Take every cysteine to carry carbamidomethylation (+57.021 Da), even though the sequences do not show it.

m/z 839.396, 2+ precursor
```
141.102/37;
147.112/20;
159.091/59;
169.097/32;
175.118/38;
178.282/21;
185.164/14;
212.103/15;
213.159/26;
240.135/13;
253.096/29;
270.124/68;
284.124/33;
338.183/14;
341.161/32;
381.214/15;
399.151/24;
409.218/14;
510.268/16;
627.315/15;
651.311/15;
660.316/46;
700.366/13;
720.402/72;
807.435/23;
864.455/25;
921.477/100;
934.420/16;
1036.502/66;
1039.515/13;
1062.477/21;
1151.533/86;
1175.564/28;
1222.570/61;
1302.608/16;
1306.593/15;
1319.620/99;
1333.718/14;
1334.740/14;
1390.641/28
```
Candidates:
- WTAPADDGGSPITAYR (confident, 99%)
Modified residues: none
Calculated monoisotopic mass: 1676.7794 Da
Cleavages seen: 12 of 15
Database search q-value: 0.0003
Precursor neutral mass: 1676.777 Da
Residues the ladder does not order: W1-A3, P11-I12
Ions assigned:
141.10: int(AP-CO)
159.09: Imm-W
169.10: int(AP)
175.12: y1
240.14: int(APA)
270.12: b2-H2O
284.12: int(PAD)
338.18: y2
341.16: b3-H2O
399.15: int(PADD)
409.22: y3
510.27: y4
651.31: y13-H2O(2+)
660.32: y13(2+)
720.40: y6
807.44: y7
864.46: y8
921.48: y9
1036.50: y10
1151.53: y11
1222.57: y12
1319.62: y13

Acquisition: The sample: organism: Dichocoenia stokesii; material: coral nubbin (tissue with skeleton). Cleaved with trypsin. Data were collected on Orbitrap Fusion Lumos.